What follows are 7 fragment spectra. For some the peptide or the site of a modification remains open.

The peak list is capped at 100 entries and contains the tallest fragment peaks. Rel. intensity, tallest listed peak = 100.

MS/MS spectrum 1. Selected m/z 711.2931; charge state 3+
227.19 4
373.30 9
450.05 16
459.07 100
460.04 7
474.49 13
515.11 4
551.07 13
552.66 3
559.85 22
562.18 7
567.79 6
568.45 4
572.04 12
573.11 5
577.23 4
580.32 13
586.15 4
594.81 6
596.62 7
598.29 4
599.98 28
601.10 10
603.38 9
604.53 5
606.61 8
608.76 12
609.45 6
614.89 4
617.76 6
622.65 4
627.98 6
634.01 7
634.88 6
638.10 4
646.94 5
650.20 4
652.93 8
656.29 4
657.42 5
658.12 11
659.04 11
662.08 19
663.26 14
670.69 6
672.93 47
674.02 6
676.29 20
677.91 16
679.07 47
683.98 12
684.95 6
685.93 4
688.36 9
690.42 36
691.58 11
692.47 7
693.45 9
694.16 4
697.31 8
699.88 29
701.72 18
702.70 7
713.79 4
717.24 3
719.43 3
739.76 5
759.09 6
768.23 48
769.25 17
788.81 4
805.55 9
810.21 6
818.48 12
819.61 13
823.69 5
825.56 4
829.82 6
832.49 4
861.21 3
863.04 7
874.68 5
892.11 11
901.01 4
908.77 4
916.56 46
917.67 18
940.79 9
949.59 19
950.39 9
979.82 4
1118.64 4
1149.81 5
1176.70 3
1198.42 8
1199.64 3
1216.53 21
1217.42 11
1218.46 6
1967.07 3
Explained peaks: 373.30 (y3+ +PTR), 474.49 (y4+ +T), 603.38 (y5+ +E), 690.42 (y6+ +S), 819.61 (y7+ +E), 916.56 (y8+ +P), 459.07 (y8++), 572.04 (y10++ +PE), 768.23 (y13++ +PKS(ph)), 818.48 (y14++ +T), 892.11 (y15++ +M(ox)), 949.59 (y16++ +D), 598.29 (b5+), 1216.53 (b10+), 657.42 (b11++ +P), 829.82 (b14++ +ESE), 606.61 (y11-H3PO4++), 759.09 (y13-H2O++), 580.32 (b5-H2O+), 1118.64 (b10-H3PO4+), 1198.42 (b10-H2O+), 559.85 (b10-H3PO4++), 599.98 (b10-H2O++), 672.93 (b12-H3PO4++), 679.07 (precursor-H3PO4+++), 691.58 (y6+ iso1), 917.67 (y8+ iso1), 1217.42 (b10+ iso1)
Suggested sequence: SM(ox)DM(ox)TPKS(ph)PEPESETPTR (confidence 99%)
Molecular formula: C82H135N22O38PS2 | Protein's organism: Arabidopsis thaliana | Precursor neutral mass: 2130.857 Da

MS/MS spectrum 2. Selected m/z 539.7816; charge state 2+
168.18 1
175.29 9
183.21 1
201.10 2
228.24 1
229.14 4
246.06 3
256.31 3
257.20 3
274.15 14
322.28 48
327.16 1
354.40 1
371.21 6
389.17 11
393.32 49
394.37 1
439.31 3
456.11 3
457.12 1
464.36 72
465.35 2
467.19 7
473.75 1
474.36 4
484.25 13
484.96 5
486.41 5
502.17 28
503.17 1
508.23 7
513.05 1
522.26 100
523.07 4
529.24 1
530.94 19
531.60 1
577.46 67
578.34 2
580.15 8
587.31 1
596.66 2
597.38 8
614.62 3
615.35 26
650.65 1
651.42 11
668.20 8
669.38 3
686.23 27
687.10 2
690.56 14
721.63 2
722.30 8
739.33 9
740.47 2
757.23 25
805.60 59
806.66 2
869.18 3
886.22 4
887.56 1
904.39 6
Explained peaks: 175.29 (y1+ +R), 322.28 (y2+ +M(ox)), 393.32 (y3+ +A), 522.26 (y4+ +E), 722.30 (y6+ +SL), 229.14 (b2+ +LN(deam)), 686.23 (b6+), 757.23 (b7+ +A), 904.39 (b8+ +M(ox)), 668.20 (b6-H2O+), 739.33 (b7-H2O+), 201.10 (a2+), 530.94 (precursor-H2O++), 394.37 (y3+ iso1), 523.07 (y4+ iso1), 687.10 (b6+ iso1)
Suggested sequence: LN(deam)KSLEAM(ox)R (confidence 95%)
Molecular formula: C44H79N13O16S | Precursor neutral mass: 1077.549 Da

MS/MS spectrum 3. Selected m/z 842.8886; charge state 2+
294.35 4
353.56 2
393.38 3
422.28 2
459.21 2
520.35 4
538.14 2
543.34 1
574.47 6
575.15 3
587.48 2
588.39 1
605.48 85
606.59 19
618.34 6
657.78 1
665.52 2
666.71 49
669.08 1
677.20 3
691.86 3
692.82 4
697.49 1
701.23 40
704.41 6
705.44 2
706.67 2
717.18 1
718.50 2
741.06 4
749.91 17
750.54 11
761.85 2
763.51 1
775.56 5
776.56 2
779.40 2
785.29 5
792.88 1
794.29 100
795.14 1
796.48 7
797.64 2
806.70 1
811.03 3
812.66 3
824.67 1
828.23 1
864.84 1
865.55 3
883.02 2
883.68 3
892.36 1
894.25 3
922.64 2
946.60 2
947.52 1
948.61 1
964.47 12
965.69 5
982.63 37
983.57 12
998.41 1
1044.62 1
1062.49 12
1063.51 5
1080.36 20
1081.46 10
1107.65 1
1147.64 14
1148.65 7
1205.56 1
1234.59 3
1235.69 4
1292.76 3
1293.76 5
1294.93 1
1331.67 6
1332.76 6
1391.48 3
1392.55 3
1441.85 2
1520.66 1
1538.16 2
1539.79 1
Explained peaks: 294.35 (y2+ +FK), 393.38 (y3+ +V), 605.48 (y5+ +PD), 704.41 (y6+ +V), 775.56 (y7+ +A), 922.64 (y8+ +M(ox)), 1147.64 (y10+ +PQ), 574.47 (y10++), 1234.59 (y11+ +S), 1331.67 (y12+ +P), 666.71 (y12++), 749.91 (y13++ +S(ph)), 1080.36 (b10+), 1391.48 (b13+ +PDV), 587.48 (y5-H2O+), 701.23 (y13-H3PO4++), 520.35 (b5-H2O+), 883.68 (b9-H3PO4+), 964.47 (b9-NH3+), 982.63 (b10-H3PO4+), 1062.49 (b10-H2O+), 1293.76 (b13-H3PO4+), 794.29 (precursor-H3PO4++), 606.59 (y5+ iso1), 705.44 (y6+ iso1), 776.56 (y7+ iso1), 983.57 (b10-H3PO4+ iso1), 1081.46 (b10+ iso1), 1148.65 (y10+ iso1), 1294.93 (b13-H3PO4+ iso1), 1332.76 (y12+ iso1), 1392.55 (b13+ iso1)
Suggested sequence: SVS(ph)PSPQM(ox)AVPDVFK (confidence 95%)
Molecular formula: C71H114N17O26PS | Precursor neutral mass: 1683.763 Da

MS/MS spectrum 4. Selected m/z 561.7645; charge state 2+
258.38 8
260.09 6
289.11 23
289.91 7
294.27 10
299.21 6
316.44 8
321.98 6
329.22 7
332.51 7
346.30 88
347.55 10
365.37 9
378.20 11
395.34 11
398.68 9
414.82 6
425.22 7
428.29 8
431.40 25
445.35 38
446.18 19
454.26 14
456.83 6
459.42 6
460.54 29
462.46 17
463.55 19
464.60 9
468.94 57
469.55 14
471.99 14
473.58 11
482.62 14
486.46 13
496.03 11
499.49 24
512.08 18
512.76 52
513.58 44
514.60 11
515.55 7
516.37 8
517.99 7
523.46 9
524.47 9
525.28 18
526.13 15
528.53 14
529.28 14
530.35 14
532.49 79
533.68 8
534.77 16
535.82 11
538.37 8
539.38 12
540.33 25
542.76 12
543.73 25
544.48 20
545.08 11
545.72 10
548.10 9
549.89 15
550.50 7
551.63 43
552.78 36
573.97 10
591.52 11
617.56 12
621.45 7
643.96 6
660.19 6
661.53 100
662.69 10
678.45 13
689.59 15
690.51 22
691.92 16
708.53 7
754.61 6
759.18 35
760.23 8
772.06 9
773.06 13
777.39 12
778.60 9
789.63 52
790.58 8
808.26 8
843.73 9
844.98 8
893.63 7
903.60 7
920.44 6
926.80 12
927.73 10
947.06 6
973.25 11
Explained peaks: 346.30 (y3+ +GNR), 445.35 (y4+ +V), 532.49 (y5+ +S), 661.53 (y6+ +E), 789.63 (y7+ +Q), 468.94 (y8++ +F), 462.46 (b4+), 591.52 (b5+ +E), 678.45 (b6+ +S), 777.39 (b7+ +V), 316.44 (b3-H2O+), 533.68 (y5+ iso1), 662.69 (y6+ iso1), 790.58 (y7+ iso1)
Suggested sequence: N(deam)AFQESVGNR (confidence 95%)
Molecular formula: C46H71N15O18 | Protein's organism: Arabidopsis thaliana | Precursor neutral mass: 1121.514 Da

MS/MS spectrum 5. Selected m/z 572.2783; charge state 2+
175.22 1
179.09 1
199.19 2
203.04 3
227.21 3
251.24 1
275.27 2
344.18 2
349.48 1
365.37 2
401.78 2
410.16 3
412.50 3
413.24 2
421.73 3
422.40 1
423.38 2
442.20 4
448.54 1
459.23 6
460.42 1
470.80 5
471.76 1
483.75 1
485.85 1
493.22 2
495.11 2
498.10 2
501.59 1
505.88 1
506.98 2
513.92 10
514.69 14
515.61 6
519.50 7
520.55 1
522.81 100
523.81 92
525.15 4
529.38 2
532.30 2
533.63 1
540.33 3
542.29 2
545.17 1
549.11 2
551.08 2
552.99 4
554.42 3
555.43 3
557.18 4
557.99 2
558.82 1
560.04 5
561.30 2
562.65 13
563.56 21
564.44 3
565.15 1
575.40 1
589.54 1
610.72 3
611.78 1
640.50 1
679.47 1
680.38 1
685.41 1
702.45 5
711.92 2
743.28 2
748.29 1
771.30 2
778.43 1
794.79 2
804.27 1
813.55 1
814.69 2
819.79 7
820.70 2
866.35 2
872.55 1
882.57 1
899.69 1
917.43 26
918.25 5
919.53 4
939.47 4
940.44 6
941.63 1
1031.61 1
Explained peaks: 442.20 (y3+ +S(ph)QK), 917.43 (y7+), 459.23 (y7++), 227.21 (b2+ +IL), 702.45 (b6+), 199.19 (a2+), 522.81 (precursor-H3PO4++), 563.56 (precursor-H2O++), 918.25 (y7+ iso1)
Suggested sequence: ILSQM(ox)LS(ph)QK (confidence 50%); or LLDSC(cam)IKS(ph)K (confidence 45%)
The evidence is split between these peptides.
Precursor neutral mass: 1142.542 Da

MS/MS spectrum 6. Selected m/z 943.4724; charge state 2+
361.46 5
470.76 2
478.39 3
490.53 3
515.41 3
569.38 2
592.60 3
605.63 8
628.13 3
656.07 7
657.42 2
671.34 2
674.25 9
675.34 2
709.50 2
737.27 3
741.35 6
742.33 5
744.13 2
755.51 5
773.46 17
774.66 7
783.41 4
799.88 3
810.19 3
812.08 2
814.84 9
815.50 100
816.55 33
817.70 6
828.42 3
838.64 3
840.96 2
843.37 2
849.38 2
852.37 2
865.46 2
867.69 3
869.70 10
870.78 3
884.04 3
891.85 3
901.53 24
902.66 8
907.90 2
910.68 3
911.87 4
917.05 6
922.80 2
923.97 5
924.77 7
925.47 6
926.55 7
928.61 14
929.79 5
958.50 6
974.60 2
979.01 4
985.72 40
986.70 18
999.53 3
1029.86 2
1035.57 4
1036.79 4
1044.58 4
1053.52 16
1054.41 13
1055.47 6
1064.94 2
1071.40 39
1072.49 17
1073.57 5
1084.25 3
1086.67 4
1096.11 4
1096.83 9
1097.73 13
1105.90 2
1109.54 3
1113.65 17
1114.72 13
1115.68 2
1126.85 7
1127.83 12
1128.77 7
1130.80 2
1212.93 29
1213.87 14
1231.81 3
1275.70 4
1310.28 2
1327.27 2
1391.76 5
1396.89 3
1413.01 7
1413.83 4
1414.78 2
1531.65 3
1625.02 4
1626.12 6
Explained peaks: 361.46 (y3+ +VSR), 490.53 (y4+ +E), 815.50 (y7+ +PID), 928.61 (y8+ +L), 985.72 (y9+ +G), 1113.65 (y10+ +Q), 1212.93 (y11+ +V), 1413.01 (y13+ +SI), 674.25 (b6+), 773.46 (b7+ +V), 901.53 (b8+ +Q), 958.50 (b9+ +G), 1071.40 (b10+ +L), 1396.89 (b13+ +PID), 1625.02 (b15+ +EV), 910.68 (y8-H2O+), 657.42 (b6-NH3+), 755.51 (b7-H2O+), 1053.52 (b10-H2O+), 675.34 (b6+ iso1), 816.55 (y7+ iso1), 902.66 (b8+ iso1), 929.79 (y8+ iso1), 986.70 (y9+ iso1), 1054.41 (b10-H2O+ iso1), 1072.49 (b10+ iso1), 1114.72 (y10+ iso1), 1213.87 (y11+ iso1), 1413.83 (y13+ iso1), 1626.12 (b15+ iso1)
Suggested sequence: N(deam)GDWSIVQGLPIDEVSR (confidence 99%)
Molecular formula: C82H128N22O29 | Protein's organism: Arabidopsis thaliana | Precursor neutral mass: 1884.930 Da

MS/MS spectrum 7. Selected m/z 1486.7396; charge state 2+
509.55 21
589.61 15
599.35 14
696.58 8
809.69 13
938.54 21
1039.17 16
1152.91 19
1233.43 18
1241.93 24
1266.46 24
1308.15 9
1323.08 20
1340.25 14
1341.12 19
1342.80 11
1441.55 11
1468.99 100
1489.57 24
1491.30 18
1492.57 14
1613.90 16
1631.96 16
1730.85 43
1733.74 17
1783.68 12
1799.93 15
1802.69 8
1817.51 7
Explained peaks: no ion series assigned
Suggested sequence: no peptide assigned
Precursor neutral mass: 2971.465 Da

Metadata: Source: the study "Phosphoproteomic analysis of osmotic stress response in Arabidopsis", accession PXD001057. The sample derives from Arabidopsis thaliana. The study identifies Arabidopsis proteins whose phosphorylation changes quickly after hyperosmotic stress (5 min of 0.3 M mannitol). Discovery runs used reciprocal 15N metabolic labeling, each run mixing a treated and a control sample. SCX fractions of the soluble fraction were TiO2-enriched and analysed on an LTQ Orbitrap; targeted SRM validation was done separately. Analysis was carried out on LTQ Orbitrap. Fragments were measured at unit resolution, so match them within 0.5 m/z.